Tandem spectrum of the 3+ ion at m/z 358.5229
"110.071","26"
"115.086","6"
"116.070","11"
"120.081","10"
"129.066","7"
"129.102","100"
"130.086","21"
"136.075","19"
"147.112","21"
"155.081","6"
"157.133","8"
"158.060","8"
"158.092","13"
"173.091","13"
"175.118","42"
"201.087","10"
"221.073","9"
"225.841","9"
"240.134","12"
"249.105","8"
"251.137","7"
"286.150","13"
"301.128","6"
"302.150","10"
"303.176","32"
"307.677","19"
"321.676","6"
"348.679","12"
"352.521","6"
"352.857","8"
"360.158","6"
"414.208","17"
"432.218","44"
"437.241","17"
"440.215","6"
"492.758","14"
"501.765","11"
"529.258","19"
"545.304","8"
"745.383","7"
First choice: AEKEALEQR
Reliability: 99%
Mods: none
Elemental formula: C44H76N14O17
Theoretical neutral mass: 1072.5513 Da
Precursor mass error: -4.1 ppm
Species: Homo sapiens
Neutral mass: 1072.547 Da
Stretches of unproven order: E4-A5
Peak labels:
- 432.218: y3
- 175.118: y1
- 303.176: y2
- 529.258: b5
- 437.241: y7++
- 414.208: y3-H2O
- 492.758: y8-H2O++
- 158.092: y1-NH3
- 286.150: y2-NH3
- 173.091: a2
- 501.765: y8++
- 201.087: b2
- 545.304: y4
- 745.383: y6
- 321.676: b6++
- 352.521: parent-H2O+++
- 440.215: b4-H2O

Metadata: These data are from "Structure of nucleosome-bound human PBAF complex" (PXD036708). In terms of species, the sample is from Homo sapiens. Structural study of the recombinant 13-subunit human PBAF chromatin remodeling complex bound to an in vitro acetylated nucleosome in the ADP-BeF3 state. Cross-linking mass spectrometry of the PBAF-nucleosome complex supported cryo-EM model building; the three runs are repeat injections of one cross-linked sample. Conditions of this sample: strain: Expi293F; material: purified recombinant PBAF complex bound to acetylated nucleosome; treatment: DSS cross-linking with ADP-BeF3. Proteins were cut into peptides with trypsin. Instrument used: Q Exactive. Fragmentation used: HCD.